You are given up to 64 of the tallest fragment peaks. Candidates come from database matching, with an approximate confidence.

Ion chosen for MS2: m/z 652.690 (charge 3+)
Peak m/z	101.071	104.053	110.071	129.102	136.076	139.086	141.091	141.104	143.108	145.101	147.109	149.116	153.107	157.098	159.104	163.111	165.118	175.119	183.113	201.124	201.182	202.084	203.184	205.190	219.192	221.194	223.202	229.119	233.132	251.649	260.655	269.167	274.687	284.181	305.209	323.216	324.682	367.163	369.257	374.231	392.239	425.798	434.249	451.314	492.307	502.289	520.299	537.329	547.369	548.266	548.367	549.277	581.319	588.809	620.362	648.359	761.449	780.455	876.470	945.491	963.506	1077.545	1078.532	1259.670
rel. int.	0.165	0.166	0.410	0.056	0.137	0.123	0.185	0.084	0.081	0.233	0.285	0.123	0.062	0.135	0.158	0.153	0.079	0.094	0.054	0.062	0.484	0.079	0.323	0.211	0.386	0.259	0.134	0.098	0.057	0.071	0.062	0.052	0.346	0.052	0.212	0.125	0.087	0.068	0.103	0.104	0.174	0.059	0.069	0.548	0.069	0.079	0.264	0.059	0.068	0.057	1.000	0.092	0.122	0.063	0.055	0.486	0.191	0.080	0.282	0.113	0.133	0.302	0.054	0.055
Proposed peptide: [iTRAQ8plex]-SQQLDSNVTMPK[iTRAQ8plex]
How sure: very strong, 99%
Other possibilities: nothing close
PTMs: an iTRAQ 8-plex tag on the N-terminus and an iTRAQ 8-plex tag on K12 | Elemental formula: C69[13C]14H142N22[15N]2O27S | Calculated monoisotopic mass: 1955.0607 Da | Intensity explained: 46% | Cleavages seen: 10 of 11 | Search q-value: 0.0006
Assigned peaks: Imm-Q (101.07), Imm-M (104.05), internal VT-H2O (183.11), internal VT (201.12), internal LD (229.12), y2++ (274.69), whole tag (305.21), b1 (392.24), y1 (451.31), a2 (492.31), b2-H2O (502.29), b2 (520.30), y2 (548.37), a3 (620.36), b3 (648.36), b4 (761.45), y4 (780.46), b5 (876.47), b6-H2O (945.49), b6 (963.51), b7 (1077.55)

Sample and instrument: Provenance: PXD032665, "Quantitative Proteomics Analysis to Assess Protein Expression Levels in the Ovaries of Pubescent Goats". Taxon: Capra hircus. The sample: strain: Anhui white goat; material: ovary; itraq mix: prepubertal and pubertal ovaries. Cleaved with trypsin. Spectra from Q Exactive HF.